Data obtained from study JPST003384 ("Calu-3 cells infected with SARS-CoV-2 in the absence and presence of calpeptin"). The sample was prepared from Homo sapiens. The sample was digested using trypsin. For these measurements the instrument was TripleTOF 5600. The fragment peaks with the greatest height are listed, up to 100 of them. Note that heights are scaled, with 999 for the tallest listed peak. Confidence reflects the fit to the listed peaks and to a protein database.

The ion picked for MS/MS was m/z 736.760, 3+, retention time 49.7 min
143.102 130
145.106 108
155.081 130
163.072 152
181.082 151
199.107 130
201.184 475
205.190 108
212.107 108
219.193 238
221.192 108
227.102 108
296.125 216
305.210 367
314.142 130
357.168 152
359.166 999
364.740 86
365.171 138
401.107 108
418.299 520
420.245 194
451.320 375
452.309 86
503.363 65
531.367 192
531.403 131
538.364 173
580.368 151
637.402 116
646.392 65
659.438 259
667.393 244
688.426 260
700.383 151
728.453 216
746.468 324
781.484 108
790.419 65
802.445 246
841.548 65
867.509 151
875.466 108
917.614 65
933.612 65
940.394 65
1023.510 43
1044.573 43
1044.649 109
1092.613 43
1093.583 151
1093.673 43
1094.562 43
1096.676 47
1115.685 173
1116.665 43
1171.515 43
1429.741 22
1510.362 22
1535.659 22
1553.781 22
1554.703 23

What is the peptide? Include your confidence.
* [iTRAQ8plex]-LLQSIGQAPESISEK[iTRAQ8plex] (confidence 99%)

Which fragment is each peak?
m/z 451.320: y1+
m/z 580.368: y2+
m/z 667.393: y3+
m/z 867.509: y5+
m/z 1093.583: y7+
m/z 418.299: b1+
m/z 659.438: b3+
m/z 746.468: b4+
m/z 1044.649: b7+
m/z 1115.685: b8+
m/z 728.453: b4-H2O+
m/z 841.548: b5-H2O+